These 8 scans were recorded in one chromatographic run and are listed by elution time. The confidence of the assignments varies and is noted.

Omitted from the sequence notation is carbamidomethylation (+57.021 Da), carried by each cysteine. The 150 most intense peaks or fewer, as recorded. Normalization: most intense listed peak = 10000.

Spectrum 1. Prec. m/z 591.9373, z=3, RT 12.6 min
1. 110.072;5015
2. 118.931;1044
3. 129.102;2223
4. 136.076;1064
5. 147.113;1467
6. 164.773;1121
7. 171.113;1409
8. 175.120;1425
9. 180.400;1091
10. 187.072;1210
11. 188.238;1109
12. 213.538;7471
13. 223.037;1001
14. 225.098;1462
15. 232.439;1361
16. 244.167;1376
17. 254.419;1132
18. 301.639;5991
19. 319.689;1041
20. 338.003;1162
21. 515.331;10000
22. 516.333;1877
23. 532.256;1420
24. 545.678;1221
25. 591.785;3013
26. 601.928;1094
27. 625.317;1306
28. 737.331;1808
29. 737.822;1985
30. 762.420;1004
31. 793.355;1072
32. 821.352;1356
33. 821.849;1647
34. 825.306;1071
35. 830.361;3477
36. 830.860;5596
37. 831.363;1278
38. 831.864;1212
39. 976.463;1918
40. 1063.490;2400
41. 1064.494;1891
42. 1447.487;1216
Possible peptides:
  LGEGESHSTSYNQHAR with an M+1 precursor (highly likely, 90%)
PTMs: none | Source protein: LOW QUALITY PROTEIN: lamin-A-like (LOC108700617, A0A8J1LLV3)
Matched peaks: 830.860 -> y15++ M+1, 110.072 -> imm. H, 830.361 -> y15++, 1063.490 -> y9+, 976.463 -> y8+, 1064.494 -> y9+ M+1, 737.331 -> y13++, 821.849 -> y15-NH3++, 175.120 -> y1+, 532.256 -> y9++, 171.113 -> b2+, 821.352 -> y15-H2O++, 625.317 -> y5+, 831.363 -> y15++ M+2, 831.864 -> y15++ M+3, 136.076 -> imm. Y

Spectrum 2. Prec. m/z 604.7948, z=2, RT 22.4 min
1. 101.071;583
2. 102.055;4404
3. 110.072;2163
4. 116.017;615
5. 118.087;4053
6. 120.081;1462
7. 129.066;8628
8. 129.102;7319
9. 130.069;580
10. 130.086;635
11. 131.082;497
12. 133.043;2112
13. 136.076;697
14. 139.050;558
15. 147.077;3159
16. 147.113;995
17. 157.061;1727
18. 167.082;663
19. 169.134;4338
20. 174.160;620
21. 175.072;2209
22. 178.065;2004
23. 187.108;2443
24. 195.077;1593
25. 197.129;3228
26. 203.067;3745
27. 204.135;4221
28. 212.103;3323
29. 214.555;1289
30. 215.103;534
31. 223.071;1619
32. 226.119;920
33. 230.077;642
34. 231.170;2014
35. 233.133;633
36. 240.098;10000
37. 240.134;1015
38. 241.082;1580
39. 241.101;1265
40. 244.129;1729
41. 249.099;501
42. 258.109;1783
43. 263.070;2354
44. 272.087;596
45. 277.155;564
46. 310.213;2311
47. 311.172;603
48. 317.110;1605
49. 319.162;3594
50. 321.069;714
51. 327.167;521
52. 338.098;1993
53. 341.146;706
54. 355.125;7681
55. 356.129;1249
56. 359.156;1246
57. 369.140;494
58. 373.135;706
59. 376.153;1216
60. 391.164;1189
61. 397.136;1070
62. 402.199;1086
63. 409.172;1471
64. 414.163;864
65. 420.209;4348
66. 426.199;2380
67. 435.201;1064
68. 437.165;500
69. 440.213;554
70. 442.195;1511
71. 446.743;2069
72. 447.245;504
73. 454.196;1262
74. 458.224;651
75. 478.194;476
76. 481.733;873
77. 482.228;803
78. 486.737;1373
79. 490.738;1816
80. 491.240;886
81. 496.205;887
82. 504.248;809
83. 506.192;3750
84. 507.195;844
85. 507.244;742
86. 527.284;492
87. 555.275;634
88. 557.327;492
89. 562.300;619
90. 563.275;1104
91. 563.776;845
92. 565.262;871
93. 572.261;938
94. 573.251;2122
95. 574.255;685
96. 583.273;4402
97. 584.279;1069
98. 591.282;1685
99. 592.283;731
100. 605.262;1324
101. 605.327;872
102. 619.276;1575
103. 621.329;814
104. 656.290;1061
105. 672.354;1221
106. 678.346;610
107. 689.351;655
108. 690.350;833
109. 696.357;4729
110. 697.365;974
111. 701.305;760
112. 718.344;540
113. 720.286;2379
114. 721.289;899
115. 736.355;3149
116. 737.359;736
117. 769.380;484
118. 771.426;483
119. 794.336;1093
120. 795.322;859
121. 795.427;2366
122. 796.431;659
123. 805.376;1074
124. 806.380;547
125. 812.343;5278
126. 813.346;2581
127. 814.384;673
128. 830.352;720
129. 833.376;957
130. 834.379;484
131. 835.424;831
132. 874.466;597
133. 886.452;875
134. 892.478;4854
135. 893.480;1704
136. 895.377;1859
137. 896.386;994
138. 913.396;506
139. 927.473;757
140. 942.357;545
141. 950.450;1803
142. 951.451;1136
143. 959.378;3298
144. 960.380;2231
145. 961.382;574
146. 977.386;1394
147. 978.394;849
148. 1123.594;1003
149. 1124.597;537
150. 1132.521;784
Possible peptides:
  SDNPVLYTN(+0.98)GK (almost certain, 99%)
PTMs: deamidation on N9 | Error: +2.5 ppm
Matched peaks: 129.102 -> y1-H2O+, 892.478 -> y8+, 696.357 -> y6+, 583.273 -> y5+, 420.209 -> y4+, 204.135 -> y2+, 203.067 -> b2+, 319.162 -> y3+, 187.108 -> y2-NH3+, 426.199 -> internal-DNPV, 795.427 -> y7+, 310.213 -> internal-PVL, 175.072 -> a2+, 446.743 -> y8++, 893.480 -> y8+ M+1, 317.110 -> b3+, 402.199 -> y4-H2O+, 397.136 -> b4-NH3+, 584.279 -> y5+ M+1, 147.113 -> y1+, 697.365 -> y6+ M+1, 496.205 -> b5-NH3+, 565.262 -> y5-H2O+, 414.163 -> b4+, 136.076 -> imm. Y, 796.431 -> y7+ M+1, 689.351 -> internal-PVLYTN(+0.98), 130.086 -> y1-NH3+, 678.346 -> y6-H2O+, 311.172 -> internal-NPV, 874.466 -> y8-H2O+, 447.245 -> y8++ M+1, 437.165 -> internal-YTN(+0.98)G

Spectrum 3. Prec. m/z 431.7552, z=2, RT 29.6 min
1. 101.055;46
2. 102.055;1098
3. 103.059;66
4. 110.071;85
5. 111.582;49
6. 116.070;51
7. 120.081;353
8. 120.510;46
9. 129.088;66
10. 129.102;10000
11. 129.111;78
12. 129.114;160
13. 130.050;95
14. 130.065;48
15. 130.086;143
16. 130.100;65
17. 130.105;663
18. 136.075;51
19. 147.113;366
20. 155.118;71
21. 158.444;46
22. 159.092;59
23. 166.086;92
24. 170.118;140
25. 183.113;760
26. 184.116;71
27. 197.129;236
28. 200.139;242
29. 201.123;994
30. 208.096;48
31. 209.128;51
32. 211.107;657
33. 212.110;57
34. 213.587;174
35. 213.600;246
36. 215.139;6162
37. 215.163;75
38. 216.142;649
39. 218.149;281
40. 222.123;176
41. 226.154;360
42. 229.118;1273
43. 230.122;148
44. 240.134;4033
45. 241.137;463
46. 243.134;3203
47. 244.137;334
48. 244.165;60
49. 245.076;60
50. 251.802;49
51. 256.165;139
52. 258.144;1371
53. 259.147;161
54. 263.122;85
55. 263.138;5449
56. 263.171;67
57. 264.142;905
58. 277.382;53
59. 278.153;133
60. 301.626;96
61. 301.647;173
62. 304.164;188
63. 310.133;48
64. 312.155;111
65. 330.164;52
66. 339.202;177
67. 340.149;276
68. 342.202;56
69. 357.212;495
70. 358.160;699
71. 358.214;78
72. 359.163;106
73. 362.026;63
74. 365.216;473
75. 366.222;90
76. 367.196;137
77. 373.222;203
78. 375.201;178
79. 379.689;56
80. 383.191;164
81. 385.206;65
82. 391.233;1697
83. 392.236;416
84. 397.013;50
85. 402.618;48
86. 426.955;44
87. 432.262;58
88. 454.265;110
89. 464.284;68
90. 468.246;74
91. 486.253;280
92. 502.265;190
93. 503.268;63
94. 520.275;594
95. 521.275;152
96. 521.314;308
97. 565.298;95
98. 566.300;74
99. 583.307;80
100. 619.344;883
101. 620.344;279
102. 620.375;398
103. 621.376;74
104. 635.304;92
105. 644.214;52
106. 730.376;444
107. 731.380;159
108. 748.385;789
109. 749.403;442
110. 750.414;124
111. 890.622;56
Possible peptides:
  IEVGVFAK (almost certain, 98%)
PTMs: none | Error: -0.2 ppm
Matched peaks: 129.102 -> y1-H2O+, 215.139 -> a2+, 243.134 -> b2+, 102.055 -> imm. E, 201.123 -> y2-NH3+, 216.142 -> a2+ M+1, 365.216 -> y3+, 620.375 -> y6+, 147.113 -> y1+, 120.081 -> imm. F, 244.137 -> b2+ M+1, 218.149 -> y2+, 200.139 -> y2-H2O+, 304.164 -> internal-GVF, 375.201 -> internal-GVFA, 130.086 -> y1-NH3+, 256.165 -> internal-VGV, 366.222 -> y3+ M+1, 621.376 -> y6+ M+1, 464.284 -> y4+, 103.059 -> imm. E M+1, 385.206 -> internal-EVGV, 342.202 -> b3+

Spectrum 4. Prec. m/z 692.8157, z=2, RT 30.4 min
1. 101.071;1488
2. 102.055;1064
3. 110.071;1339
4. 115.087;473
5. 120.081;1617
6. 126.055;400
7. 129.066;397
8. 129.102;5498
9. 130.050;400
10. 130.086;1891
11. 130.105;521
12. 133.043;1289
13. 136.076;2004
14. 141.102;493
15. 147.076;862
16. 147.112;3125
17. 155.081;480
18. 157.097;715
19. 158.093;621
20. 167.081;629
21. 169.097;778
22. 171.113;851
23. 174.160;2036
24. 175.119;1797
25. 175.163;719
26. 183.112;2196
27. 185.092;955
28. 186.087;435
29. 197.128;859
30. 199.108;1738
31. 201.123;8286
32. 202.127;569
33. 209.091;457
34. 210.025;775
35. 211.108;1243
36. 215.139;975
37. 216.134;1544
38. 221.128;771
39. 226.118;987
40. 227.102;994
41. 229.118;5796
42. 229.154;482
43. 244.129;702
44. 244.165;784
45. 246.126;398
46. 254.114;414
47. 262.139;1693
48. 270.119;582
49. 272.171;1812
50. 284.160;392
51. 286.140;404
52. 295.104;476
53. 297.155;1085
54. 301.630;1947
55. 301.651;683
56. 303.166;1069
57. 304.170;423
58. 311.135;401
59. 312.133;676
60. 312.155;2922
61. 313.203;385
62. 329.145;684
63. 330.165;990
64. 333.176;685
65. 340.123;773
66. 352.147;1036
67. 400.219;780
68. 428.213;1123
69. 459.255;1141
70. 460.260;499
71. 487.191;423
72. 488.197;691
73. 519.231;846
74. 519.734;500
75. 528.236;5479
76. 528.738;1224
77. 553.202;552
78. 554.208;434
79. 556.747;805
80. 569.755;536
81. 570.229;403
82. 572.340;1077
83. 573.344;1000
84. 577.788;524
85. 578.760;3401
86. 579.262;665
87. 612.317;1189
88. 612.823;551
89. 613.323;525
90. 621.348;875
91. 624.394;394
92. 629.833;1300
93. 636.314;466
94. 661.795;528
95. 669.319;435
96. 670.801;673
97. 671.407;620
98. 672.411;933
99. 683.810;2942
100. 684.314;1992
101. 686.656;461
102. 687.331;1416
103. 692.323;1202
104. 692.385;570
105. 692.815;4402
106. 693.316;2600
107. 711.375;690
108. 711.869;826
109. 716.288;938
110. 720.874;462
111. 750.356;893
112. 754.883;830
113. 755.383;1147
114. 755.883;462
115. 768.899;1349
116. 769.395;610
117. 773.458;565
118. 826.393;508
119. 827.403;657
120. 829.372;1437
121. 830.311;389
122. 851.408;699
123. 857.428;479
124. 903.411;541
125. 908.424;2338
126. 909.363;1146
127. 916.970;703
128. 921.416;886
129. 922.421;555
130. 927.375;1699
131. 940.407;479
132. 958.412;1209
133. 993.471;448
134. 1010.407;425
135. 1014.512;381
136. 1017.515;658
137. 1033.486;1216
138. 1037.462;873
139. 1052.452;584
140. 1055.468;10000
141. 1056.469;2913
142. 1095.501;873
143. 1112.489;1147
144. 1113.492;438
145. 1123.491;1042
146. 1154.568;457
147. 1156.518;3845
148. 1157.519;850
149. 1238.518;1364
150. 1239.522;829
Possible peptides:
  EVTPEITEMADK plus a sodium ion in place of a proton (+21.982 Da), site not determined (highly likely, 90%)
Source protein: Fetuin-B (hrg.L, A0A1L8G9Z5)
Matched peaks: 1055.468 -> y9+, 201.123 -> a2+, 229.118 -> b2+, 129.102 -> y1-H2O+, 528.236 -> y9++, 692.815 -> precursor++, 1156.518 -> y10+, 578.760 -> y10++, 147.112 -> y1+, 683.810 -> precursor-H2O++, 312.155 -> b3-H2O+, 1056.469 -> y9+ M+1, 693.316 -> precursor++ M+1, 684.314 -> precursor-H2O++ M+1, 130.086 -> y1-NH3+, 199.108 -> internal-TP, 262.139 -> y2+, 829.372 -> y7+, 1238.518 -> b11+, 211.108 -> b2-H2O+, 528.738 -> y9++ M+1, 958.412 -> y8+, 102.055 -> a1+, 1123.491 -> b10+, 227.102 -> internal-PE, 330.165 -> b3+, 215.139 -> internal-IT, 716.288 -> y6+, 921.416 -> b8+, 1037.462 -> y9-H2O+, 1095.501 -> a10+, 197.128 -> internal-IT-H2O, 171.113 -> internal-TP-CO, 1157.519 -> y10+ M+1, 519.231 -> y9-H2O++, 1239.522 -> b11+ M+1, 244.129 -> y2-H2O+, 333.176 -> y3+, 579.262 -> y10++ M+1, 1052.452 -> b9+, 202.127 -> a2+ M+1, 922.421 -> b8+ M+1, 903.411 -> b8-H2O+, 569.755 -> y10-H2O++, 130.105 -> y1-H2O+ M+1, 519.734 -> y9-H2O++ M+1, 940.407 -> y8-H2O+, 209.091 -> internal-PE-H2O

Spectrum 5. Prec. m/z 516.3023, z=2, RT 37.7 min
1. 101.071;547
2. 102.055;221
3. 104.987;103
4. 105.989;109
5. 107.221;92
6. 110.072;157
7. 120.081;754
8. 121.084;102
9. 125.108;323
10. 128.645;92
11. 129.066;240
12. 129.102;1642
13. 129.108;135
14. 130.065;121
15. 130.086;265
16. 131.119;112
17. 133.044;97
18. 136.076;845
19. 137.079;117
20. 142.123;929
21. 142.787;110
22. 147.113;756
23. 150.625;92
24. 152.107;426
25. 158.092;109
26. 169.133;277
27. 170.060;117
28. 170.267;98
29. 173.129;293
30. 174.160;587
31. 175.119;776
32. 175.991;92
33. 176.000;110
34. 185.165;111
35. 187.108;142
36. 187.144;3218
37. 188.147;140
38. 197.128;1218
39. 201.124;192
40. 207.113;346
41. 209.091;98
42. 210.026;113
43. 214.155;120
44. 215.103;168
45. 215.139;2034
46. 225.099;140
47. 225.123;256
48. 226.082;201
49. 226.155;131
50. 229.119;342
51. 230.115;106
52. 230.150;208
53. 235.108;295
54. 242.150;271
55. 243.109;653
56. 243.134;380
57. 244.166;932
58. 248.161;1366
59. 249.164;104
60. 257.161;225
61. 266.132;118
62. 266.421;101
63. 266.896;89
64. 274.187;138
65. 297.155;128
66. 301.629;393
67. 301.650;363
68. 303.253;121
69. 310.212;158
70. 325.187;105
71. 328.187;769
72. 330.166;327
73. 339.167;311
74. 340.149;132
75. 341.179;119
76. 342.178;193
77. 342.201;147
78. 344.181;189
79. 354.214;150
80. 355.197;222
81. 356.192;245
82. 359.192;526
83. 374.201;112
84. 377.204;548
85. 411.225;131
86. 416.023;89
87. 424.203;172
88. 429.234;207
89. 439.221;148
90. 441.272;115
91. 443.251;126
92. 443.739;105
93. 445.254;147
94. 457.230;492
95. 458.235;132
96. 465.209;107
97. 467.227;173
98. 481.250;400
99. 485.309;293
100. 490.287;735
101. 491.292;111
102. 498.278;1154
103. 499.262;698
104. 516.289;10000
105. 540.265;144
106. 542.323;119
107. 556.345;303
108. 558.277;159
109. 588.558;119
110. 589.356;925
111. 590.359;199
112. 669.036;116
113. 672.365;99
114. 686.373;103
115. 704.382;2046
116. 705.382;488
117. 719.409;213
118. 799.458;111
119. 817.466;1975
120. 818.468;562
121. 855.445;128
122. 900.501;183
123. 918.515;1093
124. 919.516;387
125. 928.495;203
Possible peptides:
  LTIDVLETK (almost certain, 99%)
PTMs: none | Error: -0.9 ppm
Matched peaks: 187.144 -> a2+, 704.382 -> y6+, 215.139 -> b2+, 817.466 -> y7+, 129.102 -> y1-H2O+, 248.161 -> y2+, 197.128 -> b2-H2O+, 918.515 -> y8+, 589.356 -> y5+, 328.187 -> internal-IDV, 147.113 -> y1+, 490.287 -> y4+, 818.468 -> y7+ M+1, 377.204 -> y3+, 359.192 -> y3-H2O+, 457.230 -> internal-DVLE, 705.382 -> y6+ M+1, 919.516 -> y8+ M+1, 243.134 -> internal-LE, 229.119 -> internal-ID, 330.166 -> internal-TID, 130.086 -> y1-NH3+, 225.123 -> internal-LE-H2O, 102.055 -> imm. E, 230.150 -> y2-H2O+, 429.234 -> internal-TIDV, 590.359 -> y5+ M+1, 201.124 -> internal-ID-CO, 344.181 -> y6-NH3++, 900.501 -> y8-H2O+, 215.103 -> internal-DV, 310.212 -> b3-H2O+, 342.201 -> internal-VLE, 187.108 -> internal-DV-CO, 188.147 -> a2+ M+1, 458.235 -> internal-DVLE M+1, 443.251 -> b4+, 542.323 -> b5+, 441.272 -> internal-IDVL, 799.458 -> y7-H2O+, 491.292 -> y4+ M+1, 249.164 -> y2+ M+1, 686.373 -> y6-H2O+

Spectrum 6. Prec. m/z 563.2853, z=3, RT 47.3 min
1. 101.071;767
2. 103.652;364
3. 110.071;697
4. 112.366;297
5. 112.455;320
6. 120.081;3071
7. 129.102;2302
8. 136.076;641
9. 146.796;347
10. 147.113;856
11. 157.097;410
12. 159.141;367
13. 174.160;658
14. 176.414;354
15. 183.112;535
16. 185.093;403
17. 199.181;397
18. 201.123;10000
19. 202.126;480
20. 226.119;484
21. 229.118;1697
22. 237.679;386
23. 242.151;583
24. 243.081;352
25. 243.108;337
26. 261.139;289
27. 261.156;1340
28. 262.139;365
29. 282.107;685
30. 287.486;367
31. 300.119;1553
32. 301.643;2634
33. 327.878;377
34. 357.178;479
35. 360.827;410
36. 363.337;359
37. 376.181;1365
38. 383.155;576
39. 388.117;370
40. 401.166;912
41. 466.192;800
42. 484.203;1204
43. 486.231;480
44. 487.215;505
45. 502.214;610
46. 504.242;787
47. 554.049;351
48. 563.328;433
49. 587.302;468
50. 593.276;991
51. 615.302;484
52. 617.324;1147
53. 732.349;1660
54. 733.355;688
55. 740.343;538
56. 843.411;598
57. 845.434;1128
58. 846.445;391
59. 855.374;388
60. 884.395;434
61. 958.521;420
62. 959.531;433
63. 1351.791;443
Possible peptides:
  DIPSDTTLLDLQN(+0.98)NK (more likely than not, 65%)
  DIPSDTTLLDLQNN(+0.98)K (less likely, 30%)
The doubt is over which residue is modified.
Matched peaks (best match): 201.123 -> a2+, 129.102 -> y1-H2O+, 229.118 -> b2+, 732.349 -> y6+, 300.119 -> internal-PSD, 376.181 -> y3+, 261.156 -> y2+, 617.324 -> y5+, 845.434 -> y7+, 401.166 -> internal-PSDT, 147.113 -> y1+, 504.242 -> y4+, 101.071 -> imm. Q, 733.355 -> y6+ M+1, 282.107 -> internal-PSD-H2O, 502.214 -> internal-PSDTT, 843.411 -> b8+, 242.151 -> internal-LQ, 487.215 -> y4-NH3+, 615.302 -> internal-PSDTTL, 202.126 -> a2+ M+1, 486.231 -> y4-H2O+, 357.178 -> internal-DLQ, 959.531 -> y8+ M+1, 958.521 -> y8+, 157.097 -> internal-PS-CO, 185.093 -> internal-PS, 846.445 -> y7+ M+1

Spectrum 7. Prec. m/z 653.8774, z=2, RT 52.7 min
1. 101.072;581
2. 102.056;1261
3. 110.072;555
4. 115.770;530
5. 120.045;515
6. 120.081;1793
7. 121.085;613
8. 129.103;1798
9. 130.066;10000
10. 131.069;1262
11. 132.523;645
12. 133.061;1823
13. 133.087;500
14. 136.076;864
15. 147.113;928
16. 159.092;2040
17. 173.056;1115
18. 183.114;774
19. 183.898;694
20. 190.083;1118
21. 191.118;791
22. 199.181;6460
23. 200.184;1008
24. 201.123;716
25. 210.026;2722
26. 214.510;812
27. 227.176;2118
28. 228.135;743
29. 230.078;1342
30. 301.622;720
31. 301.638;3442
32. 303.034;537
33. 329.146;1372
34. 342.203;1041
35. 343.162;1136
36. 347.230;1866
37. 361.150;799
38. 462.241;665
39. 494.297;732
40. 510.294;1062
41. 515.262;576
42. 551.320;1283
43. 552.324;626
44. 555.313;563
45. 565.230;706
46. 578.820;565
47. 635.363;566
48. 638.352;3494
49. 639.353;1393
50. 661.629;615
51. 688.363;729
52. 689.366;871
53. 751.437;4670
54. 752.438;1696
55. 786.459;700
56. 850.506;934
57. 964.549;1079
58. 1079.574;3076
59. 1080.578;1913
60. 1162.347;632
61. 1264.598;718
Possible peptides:
  LLDNVISGFSLK with an M+1 precursor (almost certain, 99%)
PTMs: none | Source protein: Plasma kallikrein B1 isoform X1 (klkb1.L, A0A8J1M5A3)
Matched peaks: 199.181 -> a2+, 751.437 -> y7+, 638.352 -> y6+, 1079.574 -> y10+, 227.176 -> b2+, 1080.578 -> y10+ M+1, 347.230 -> y3+, 129.103 -> y1-H2O+, 120.081 -> imm. F, 752.438 -> y7+ M+1, 639.353 -> y6+ M+1, 329.146 -> internal-DNV, 551.320 -> y5+, 343.162 -> internal-LDN, 964.549 -> y9+, 342.203 -> b3+, 200.184 -> a2+ M+1, 850.506 -> y8+, 147.113 -> y1+, 494.297 -> y4+, 552.324 -> y5+ M+1, 555.313 -> b5+

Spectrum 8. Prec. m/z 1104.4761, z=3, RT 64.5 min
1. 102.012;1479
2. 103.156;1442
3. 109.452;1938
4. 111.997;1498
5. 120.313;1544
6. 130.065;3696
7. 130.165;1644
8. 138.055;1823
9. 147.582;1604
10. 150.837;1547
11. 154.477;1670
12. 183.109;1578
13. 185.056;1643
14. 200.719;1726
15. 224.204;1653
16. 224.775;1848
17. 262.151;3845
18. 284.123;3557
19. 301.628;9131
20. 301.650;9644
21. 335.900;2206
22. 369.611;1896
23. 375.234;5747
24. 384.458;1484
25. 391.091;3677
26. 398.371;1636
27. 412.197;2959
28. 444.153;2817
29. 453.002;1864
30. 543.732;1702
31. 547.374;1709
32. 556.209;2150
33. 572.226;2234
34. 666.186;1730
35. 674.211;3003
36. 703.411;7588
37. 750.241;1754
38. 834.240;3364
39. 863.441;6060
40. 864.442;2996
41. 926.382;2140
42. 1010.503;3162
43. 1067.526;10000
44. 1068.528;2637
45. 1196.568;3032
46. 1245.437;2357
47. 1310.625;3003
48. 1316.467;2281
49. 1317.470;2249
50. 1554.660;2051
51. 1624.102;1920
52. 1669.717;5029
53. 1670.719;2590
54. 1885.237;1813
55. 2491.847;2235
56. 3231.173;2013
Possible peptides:
  DCDPGECPWQALLVDDENEGFCGGTILSR with an M+1 precursor (almost certain, 99%)
PTMs: only the fixed ones | Source protein: coagulation factor Xa (f10.L, Q6PAG2)
Matched peaks: 1067.526 -> y10+, 703.411 -> y7+, 863.441 -> y8+, 375.234 -> y3+, 1669.717 -> y15+, 262.151 -> y2+, 391.091 -> b3+, 284.123 -> internal-PGE, 834.240 -> b7+, 1010.503 -> y9+, 1196.568 -> y11+, 674.211 -> b6+, 1310.625 -> y12+, 864.442 -> y8+ M+1, 412.197 -> internal-PWQ, 444.153 -> internal-PGEC, 1068.528 -> y10+ M+1, 1670.719 -> y15+ M+1, 1245.437 -> b10+, 1316.467 -> b11+, 1317.470 -> b11+ M+1, 572.226 -> internal-CPWQ, 1554.660 -> y14+

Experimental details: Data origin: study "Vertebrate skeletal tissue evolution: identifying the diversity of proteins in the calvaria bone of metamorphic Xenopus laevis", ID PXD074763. Material from Xenopus laevis was analysed. Stage NF60 calvaria cleaned with collagenase/trypsin and dried, chondroitinase-treated, then extracted sequentially with 4 M guanidine (E1) and 0.5 M EDTA (E2). SP3 cleanup and trypsin digestion, reversed-phase nanoLC on UltiMate 3000 with Q Exactive HF-X, HCD. The sample: material: calvaria bone (frontoparietal); time: stage NF60 (metamorphic tadpole). Cleavage enzyme: trypsin. The instrument in this experiment was Q Exactive HF-X; ions were fragmented by HCD.